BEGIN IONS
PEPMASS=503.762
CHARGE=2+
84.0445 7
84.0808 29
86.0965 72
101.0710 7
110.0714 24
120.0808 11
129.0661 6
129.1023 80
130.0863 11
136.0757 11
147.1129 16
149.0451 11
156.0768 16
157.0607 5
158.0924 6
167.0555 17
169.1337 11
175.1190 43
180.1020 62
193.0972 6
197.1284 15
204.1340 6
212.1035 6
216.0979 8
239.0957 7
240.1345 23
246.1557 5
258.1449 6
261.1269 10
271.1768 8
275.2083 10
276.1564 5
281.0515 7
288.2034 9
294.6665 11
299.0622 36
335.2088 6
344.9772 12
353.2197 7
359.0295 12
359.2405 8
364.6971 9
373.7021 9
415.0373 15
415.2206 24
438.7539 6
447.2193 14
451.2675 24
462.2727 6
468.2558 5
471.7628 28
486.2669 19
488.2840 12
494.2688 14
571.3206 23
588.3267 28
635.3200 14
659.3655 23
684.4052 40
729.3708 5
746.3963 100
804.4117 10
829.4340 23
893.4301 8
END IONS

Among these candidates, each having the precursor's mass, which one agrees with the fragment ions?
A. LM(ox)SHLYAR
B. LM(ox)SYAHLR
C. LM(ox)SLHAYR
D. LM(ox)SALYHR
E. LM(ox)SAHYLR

Option E: LM(ox)SAHYLR.

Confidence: 99%
Fragment ions:
ion	m/z
L/I immonium	86.0965
H immonium	110.0714
Y immonium	136.0757
y1-NH3	158.0924
y1	175.1190
b2-CH4SO	197.1284
b2	261.1269
y2-NH3	271.1768
y2	288.2034
y4++	294.6665
y6-H2O++	364.6971
y6++	373.7021
y7-CH4SO++	415.2206
y7++	447.2193
y3	451.2675
precursor-CH4SO++	471.7628
y4	588.3267
y5	659.3655
y6-NH3	729.3708
y6	746.3963
y7-CH4SO	829.4340
y7	893.4301